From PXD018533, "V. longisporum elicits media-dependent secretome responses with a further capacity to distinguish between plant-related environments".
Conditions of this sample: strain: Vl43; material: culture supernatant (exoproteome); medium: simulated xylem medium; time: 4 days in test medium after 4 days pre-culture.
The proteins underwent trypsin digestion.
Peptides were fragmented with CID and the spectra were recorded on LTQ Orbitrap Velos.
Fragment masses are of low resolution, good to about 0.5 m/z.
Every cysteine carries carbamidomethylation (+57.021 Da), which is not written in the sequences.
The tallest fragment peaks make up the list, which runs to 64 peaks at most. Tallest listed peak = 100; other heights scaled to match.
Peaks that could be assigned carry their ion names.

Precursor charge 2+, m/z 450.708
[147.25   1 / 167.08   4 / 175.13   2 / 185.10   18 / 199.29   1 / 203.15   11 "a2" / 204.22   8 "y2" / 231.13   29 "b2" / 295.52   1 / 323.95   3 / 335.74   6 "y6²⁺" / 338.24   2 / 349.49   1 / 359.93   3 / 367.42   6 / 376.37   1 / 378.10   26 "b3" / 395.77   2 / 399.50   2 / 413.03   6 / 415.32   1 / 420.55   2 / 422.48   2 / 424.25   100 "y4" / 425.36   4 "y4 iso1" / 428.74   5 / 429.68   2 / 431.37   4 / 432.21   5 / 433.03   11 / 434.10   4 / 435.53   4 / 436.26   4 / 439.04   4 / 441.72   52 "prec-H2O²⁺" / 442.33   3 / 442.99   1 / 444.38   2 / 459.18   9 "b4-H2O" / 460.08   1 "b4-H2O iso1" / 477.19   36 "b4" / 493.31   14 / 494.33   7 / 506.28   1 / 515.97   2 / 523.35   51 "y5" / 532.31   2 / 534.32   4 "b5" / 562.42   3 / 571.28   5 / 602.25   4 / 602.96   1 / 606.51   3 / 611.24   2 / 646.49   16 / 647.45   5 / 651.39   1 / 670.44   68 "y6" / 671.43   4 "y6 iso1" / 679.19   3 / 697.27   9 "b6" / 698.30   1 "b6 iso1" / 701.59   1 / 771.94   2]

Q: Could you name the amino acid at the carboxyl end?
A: It is lysine (K).

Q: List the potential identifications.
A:
#1 DDFVGYGK (confidence 99%)